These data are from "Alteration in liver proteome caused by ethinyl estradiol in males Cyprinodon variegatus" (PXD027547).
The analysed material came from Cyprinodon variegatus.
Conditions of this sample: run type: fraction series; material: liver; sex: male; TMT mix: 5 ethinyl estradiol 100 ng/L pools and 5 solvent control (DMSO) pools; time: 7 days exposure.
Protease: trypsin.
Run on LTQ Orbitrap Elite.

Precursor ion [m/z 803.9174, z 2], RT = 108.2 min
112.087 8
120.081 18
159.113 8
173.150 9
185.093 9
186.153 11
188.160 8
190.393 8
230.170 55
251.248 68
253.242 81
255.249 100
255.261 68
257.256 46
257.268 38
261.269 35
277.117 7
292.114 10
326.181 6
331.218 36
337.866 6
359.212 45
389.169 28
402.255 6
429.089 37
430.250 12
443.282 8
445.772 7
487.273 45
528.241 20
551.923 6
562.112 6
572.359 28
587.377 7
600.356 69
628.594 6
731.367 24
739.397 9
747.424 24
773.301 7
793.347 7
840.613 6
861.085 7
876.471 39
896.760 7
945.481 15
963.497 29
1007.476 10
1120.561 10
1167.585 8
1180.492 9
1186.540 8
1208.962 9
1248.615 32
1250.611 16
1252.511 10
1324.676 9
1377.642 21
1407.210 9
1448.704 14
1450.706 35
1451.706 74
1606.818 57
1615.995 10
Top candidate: (+229.16)-EAGIFESVRPSGE
Match probability: 0.99
Next best: none found
Mods: a TMT 6/10/11-plex tag on the N-terminus; Chemical formula: C67[13C]4H112N17[15N]O24; Theoretical neutral mass: 1605.8201 Da; Share of listed intensity explained: 42%; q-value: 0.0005; Measured neutral mass: 1605.820 Da; Order not shown by the fragments: V8-R9, S11-E13
Ions assigned:
112.087 8 Imm-R-NH3
120.081 18 Imm-F
159.113 8 unknown
173.150 9 unknown
185.093 9 unknown
186.153 11 unknown
188.160 8 unknown
190.393 8 unknown
230.170 55 intact tag
251.248 68 unknown
253.242 81 unknown
255.249 100 unknown
255.261 68 unknown
257.256 46 unknown
257.268 38 unknown
261.269 35 unknown
277.117 7 unknown
292.114 10 y3
326.181 6 unknown
331.218 36 a1
337.866 6 unknown
359.212 45 b1
389.169 28 y4
402.255 6 a2
429.089 37 unknown
430.250 12 b2
443.282 8 unknown
445.772 7 unknown
487.273 45 b3
528.241 20 y5-NH3
551.923 6 unknown
562.112 6 unknown
572.359 28 a4
587.377 7 unknown
600.356 69 b4
628.594 6 unknown
731.367 24 y7
739.397 9 unknown
747.424 24 b5
773.301 7 unknown
793.347 7 unknown
840.613 6 unknown
861.085 7 unknown
876.471 39 b6
896.760 7 unknown
945.481 15 b7-H2O
963.497 29 b7
1007.476 10 y9
1120.561 10 y10
1167.585 8 unknown
1180.492 9 unknown
1186.540 8 unknown
1208.962 9 unknown
1248.615 32 y12
1250.611 16 unknown
1252.511 10 unknown
1324.676 9 unknown
1377.642 21 unknown
1407.210 9 unknown
1448.704 14 unknown
1450.706 35 unknown
1451.706 74 unknown
1606.818 57 prec
1615.995 10 unknown